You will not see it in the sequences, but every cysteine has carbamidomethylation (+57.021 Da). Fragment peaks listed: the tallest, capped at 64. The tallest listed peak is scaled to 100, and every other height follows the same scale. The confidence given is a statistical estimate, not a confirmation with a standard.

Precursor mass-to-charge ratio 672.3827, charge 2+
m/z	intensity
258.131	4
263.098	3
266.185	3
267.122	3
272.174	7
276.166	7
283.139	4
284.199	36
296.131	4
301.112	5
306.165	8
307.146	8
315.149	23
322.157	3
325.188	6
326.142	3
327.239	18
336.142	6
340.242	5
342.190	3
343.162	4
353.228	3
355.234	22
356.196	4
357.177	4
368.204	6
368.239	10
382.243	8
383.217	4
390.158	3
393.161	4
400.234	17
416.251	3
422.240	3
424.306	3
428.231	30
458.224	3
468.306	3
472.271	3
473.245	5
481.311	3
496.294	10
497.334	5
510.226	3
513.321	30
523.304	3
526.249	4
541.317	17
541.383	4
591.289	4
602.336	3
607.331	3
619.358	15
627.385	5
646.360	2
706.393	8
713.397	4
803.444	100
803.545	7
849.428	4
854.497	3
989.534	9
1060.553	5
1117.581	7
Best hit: LLGAWPSPFVTR
Conf.: confident, 99%
Alternative assignments: none found
PTMs: none | Formula: C65H98N16O15 | Precursor error: +8.2 ppm | Matched intensity: 57% | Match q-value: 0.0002 | Observed mass: 1342.751 Da
Matched peaks: 803.444 = y7 | 284.199 = b3 | 513.321 = a5 | 428.231 = internal-LGAW | 355.234 = b4 | 327.239 = a4 | 541.317 = b5 | 619.358 = y5 | 989.534 = y8 | 706.393 = y6 | 276.166 = y2 | 1117.581 = y10 | 1060.553 = y9 | 523.304 = b5-H2O | 602.336 = y5-NH3 | 266.185 = b3-H2O | 607.331 = y11-NH3++

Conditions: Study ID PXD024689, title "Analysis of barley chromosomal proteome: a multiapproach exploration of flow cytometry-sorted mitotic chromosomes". Origin (species): Hordeum vulgare. Sample details: strain: Morex. Protease: trypsin. Analysis was carried out on maXis.